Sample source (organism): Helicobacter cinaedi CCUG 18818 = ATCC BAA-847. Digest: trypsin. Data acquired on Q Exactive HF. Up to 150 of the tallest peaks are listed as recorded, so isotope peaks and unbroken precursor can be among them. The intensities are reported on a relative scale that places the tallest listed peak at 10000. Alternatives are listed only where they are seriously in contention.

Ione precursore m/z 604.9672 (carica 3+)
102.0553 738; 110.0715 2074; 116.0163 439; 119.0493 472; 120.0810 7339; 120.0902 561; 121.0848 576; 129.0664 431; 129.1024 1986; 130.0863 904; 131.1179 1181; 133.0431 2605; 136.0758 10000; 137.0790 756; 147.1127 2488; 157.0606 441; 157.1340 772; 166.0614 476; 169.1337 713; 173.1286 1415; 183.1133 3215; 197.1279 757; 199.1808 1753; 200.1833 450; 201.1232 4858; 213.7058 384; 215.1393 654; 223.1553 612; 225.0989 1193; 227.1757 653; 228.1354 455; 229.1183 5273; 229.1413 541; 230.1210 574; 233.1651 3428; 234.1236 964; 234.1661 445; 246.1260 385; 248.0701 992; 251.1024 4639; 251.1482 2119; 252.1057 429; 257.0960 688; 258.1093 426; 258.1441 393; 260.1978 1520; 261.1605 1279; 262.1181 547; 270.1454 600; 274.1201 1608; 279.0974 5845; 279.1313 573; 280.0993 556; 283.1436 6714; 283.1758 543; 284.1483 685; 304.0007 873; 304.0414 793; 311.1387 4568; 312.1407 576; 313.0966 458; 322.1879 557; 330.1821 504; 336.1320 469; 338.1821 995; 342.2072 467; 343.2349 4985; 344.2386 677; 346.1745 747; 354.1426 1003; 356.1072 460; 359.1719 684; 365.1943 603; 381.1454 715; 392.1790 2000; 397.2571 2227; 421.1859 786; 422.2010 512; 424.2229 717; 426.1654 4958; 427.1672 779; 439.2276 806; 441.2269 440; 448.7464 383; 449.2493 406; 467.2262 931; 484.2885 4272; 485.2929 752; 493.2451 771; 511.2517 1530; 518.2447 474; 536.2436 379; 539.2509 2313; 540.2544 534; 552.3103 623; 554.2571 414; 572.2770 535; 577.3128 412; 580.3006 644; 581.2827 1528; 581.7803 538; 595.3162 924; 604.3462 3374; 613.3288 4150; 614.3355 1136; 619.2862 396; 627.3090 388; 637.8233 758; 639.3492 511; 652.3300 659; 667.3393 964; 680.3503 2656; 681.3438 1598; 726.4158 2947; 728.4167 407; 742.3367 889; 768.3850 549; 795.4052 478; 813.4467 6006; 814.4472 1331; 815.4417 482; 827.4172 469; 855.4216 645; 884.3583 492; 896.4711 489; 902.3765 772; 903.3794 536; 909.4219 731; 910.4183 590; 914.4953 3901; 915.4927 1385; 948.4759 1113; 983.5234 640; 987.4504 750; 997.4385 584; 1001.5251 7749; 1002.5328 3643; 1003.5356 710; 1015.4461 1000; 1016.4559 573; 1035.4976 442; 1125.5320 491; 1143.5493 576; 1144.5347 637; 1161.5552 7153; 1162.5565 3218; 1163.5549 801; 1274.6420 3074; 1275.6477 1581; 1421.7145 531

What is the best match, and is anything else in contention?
{"IDYFLC[+57.0215]STSLESHLK": "99%"}

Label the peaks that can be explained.
- 102.0553: imm. E
- 110.0715: imm. H
- 120.0810: imm. F
- 121.0848: imm. F isotope
- 129.1024: y(1)-H2O
- 130.0863: y(1)-NH3
- 133.0431: imm. C(cam)
- 136.0758: imm. Y
- 137.0790: imm. Y isotope
- 147.1127: y(1)
- 201.1232: a(2)
- 223.1553: internal HL-CO
- 225.0989: internal SH
- 229.1183: b(2)
- 230.1210: b(2) isotope
- 233.1651: internal FL-CO
- 234.1661: internal FL-CO isotope
- 246.1260: internal LC[+57.0215]-CO
- 248.0701: internal C[+57.0215]S
- 251.1024: internal DY-CO
- 251.1482: internal HL
- 252.1057: internal DY-CO isotope
- 260.1978: y(2)
- 261.1605: internal FL
- 274.1201: internal LC[+57.0215]
- 279.0974: internal DY
- 280.0993: internal DY isotope
- 283.1436: internal YF-CO
- 284.1483: internal YF-CO isotope
- 311.1387: internal YF
- 312.1407: internal YF isotope
- 336.1320: internal ESH-H2O
- 338.1821: internal SHL
- 354.1426: internal ESH
- 392.1790: b(3)
- 397.2571: y(3)
- 424.2229: internal YFL
- 426.1654: internal DYF
- 427.1672: internal DYF isotope
- 448.7464: y(8)-H2O++
- 449.2493: y(8)-H2O++ isotope
- 467.2262: internal LESH
- 484.2885: y(4)
- 485.2929: y(4) isotope
- 511.2517: a(4)
- 539.2509: b(4)
- 540.2544: b(4) isotope
- 572.2770: y(10)-H2O++
- 581.2827: y(10)++
- 581.7803: y(10)++ isotope
- 595.3162: y(5)-H2O
- 613.3288: y(5)
- 614.3355: y(5) isotope
- 637.8233: y(11)++
- 652.3300: b(5)
- 726.4158: y(6)
- 813.4467: y(7)
- 814.4472: y(7) isotope
- 914.4953: y(8)
- 915.4927: y(8) isotope
- 983.5234: y(9)-H2O
- 1001.5251: y(9)
- 1002.5328: y(9) isotope
- 1003.5356: y(9) 2nd isotope
- 1143.5493: y(10)-H2O
- 1144.5347: y(10)-NH3
- 1161.5552: y(10)
- 1162.5565: y(10) isotope
- 1163.5549: y(10) 2nd isotope
- 1274.6420: y(11)
- 1275.6477: y(11) isotope
- 1421.7145: y(12)